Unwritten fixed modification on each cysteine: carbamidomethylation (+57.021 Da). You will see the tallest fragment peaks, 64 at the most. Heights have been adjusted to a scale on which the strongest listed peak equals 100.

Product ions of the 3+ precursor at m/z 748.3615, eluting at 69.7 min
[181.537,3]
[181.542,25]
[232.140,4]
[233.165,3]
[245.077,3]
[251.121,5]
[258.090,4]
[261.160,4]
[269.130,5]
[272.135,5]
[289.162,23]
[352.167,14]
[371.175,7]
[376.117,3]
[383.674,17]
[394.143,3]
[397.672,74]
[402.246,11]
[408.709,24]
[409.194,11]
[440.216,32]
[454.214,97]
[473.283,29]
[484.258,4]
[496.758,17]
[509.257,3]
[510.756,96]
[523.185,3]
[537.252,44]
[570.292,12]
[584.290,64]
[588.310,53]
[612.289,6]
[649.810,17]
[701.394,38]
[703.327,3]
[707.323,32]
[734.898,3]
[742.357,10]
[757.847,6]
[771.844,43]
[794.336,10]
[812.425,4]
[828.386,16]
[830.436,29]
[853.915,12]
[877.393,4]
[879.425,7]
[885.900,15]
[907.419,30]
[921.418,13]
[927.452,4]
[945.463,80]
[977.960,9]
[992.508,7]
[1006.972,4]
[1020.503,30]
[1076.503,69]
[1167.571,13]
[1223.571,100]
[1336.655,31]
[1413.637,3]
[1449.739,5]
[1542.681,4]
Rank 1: RDHQPCIIFMDEIDAIGGR, 99%
Error: +0.2 ppm
Cleavages seen: 15 of 18
Organism: Homo sapiens
Precursor neutral mass: 2242.063 Da
Order not fixed by the main ion series: R1-D2, P5-C6, G18-R19
Annotation:
- 232.140: y2
- 233.165: int(IF-CO)
- 245.077: int(DE)
- 258.090: int(PC)
- 261.160: int(IF)
- 269.130: b4++
- 272.135: b2
- 289.162: y3
- 371.175: int(PCI)
- 376.117: int(MDE)
- 394.143: int(FMD)
- 397.672: b6++
- 402.246: y4
- 409.194: b3
- 454.214: b7++
- 473.283: y5
- 484.258: int(PCII)
- 509.257: a4
- 510.756: b8++
- 523.185: int(FMDE)
- 537.252: b4
- 584.290: b9++
- 588.310: y6
- 612.289: y11++
- 649.810: b10++
- 701.394: y7
- 707.323: b11++
- 742.357: prec-H2O+++
- 771.844: b12++
- 794.336: b6
- 812.425: y8-H2O
- 828.386: b13++
- 830.436: y8
- 853.915: y15++
- 877.393: b14-NH3++
- 879.425: a7
- 885.900: b14++
- 907.419: b7
- 921.418: b15++
- 927.452: y9-H2O
- 945.463: y9
- 977.960: b16++
- 992.508: a8
- 1020.503: b8
- 1076.503: y10
- 1167.571: b9
- 1223.571: y11
- 1336.655: y12
- 1413.637: b11
- 1449.739: y13
- 1542.681: b12

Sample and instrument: Taxonomy: Homo sapiens. Sample conditions: treatment: in situ SDA crosslinking with UV; fraction: SEC fraction 9. Protease for the digest: trypsin. Spectra from Orbitrap Eclipse.